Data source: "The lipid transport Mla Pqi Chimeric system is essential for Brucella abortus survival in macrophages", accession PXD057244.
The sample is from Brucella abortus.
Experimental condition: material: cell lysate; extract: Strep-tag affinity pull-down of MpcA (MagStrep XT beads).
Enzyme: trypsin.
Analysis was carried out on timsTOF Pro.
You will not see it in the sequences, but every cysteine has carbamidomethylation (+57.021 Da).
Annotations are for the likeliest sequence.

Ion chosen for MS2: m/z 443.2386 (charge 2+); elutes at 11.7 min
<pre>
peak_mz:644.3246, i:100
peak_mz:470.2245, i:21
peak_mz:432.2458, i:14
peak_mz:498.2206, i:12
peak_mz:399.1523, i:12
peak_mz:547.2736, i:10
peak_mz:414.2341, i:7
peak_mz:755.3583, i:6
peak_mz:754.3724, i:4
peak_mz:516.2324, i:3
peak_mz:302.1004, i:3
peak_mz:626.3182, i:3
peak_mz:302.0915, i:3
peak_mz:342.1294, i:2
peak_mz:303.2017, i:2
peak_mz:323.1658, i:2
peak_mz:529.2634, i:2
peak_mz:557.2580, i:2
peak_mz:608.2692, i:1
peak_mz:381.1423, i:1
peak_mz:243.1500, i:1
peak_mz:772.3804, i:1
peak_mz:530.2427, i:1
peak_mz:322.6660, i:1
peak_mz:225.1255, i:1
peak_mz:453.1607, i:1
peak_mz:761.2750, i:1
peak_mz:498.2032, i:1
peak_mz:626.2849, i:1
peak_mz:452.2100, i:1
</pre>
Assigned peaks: 225.1255 = b2-NH3, 302.1004 = int(DEG), 303.2017 = y3, 322.6660 = y6^2, 342.1294 = int(PDE), 399.1523 = int(PDEG), 414.2341 = y4-H2O, 432.2458 = y4, 498.2206 = int(PDEGV), 529.2634 = y5-H2O, 530.2427 = y5-NH3, 547.2736 = y5, 626.3182 = y6-H2O, 644.3246 = y6, 754.3724 = y7-H2O, 755.3583 = y7-NH3, 772.3804 = y7
Leading candidate: LQPDEGVK 99%
Modified residues: none; Elemental formula: C38H64N10O14; Mass error: +2.6 ppm; Backbone bonds with an ion: 5 of 7; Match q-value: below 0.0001; Source protein: Glucose-6-phosphate 1-dehydrogenase (zwf, Q578Q7); Residues: 378-385; Taxon: Brucella abortus; Observed mass: 884.463 Da; Order not fixed by the main ion series: G6-K8